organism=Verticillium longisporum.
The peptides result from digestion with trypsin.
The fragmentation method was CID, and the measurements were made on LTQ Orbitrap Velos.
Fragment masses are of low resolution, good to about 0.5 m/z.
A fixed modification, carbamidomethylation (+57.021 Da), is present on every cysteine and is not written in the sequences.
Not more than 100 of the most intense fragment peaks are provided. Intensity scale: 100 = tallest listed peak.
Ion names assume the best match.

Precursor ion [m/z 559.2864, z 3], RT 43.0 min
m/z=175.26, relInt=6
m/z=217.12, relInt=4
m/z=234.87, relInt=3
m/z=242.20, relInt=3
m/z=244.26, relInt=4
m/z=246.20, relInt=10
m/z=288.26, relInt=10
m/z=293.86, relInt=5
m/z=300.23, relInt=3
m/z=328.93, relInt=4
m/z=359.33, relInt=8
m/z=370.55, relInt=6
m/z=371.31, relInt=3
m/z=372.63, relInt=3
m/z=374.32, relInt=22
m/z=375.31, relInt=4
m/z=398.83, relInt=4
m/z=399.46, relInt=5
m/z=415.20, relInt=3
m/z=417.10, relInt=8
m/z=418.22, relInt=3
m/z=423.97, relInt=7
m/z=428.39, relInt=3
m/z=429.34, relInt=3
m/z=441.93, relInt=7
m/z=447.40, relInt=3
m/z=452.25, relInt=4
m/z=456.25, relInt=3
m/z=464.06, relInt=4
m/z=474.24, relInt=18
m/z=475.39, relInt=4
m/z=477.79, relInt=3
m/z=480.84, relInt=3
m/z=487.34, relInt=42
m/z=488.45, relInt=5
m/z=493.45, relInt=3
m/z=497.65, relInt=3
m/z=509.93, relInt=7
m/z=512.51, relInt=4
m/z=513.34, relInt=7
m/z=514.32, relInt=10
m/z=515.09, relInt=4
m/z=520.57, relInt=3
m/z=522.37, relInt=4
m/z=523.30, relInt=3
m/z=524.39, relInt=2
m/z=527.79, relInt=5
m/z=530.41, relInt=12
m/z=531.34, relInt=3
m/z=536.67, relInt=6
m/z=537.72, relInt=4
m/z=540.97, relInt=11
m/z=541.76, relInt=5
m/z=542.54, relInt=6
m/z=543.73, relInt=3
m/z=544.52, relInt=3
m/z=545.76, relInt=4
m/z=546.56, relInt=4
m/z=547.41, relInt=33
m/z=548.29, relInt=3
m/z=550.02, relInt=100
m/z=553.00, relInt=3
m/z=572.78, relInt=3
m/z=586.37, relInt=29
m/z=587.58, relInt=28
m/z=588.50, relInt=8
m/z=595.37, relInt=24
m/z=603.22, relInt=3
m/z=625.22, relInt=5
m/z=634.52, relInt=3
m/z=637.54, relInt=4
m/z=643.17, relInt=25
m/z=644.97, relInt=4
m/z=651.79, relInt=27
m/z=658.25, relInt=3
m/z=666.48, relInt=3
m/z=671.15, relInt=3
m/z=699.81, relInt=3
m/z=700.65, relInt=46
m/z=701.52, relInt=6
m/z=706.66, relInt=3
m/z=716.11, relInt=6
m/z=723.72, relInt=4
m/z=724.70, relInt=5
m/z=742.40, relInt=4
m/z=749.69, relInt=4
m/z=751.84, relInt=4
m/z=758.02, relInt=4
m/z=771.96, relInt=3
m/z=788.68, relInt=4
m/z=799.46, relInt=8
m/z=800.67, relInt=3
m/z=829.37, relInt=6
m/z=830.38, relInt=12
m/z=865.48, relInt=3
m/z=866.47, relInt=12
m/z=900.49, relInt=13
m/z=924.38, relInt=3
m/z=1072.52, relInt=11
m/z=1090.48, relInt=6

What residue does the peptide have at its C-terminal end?
R, that is, arginine.

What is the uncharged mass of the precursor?
Evaluating 3 × (m/z − 1.00728) gives 1674.837 Da.

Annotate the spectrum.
{"246.20": "y2", "374.32": "y3", "452.25": "y8^2", "487.34": "y4", "488.45": "y4 13C", "586.37": "y5", "595.37": "b11^2", "651.79": "b12^2 or y12^2", "830.38": "b8", "1072.52": "b10-H2O", "1090.48": "b10"}

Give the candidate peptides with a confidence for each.
QVFGPEDGPYVLQAR, probability 0.99

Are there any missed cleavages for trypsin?
Zero.

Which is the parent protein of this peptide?
Aldose 1-epimerase (BN1723_006401, A0A0G4NEL1), residues 477 to 491 (shared; other genes: 2).

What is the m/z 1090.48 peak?
Ion: b10. m/z: 1090.48. Corresponds to the first 10 residues (QVFGPEDGPY), charge 1+.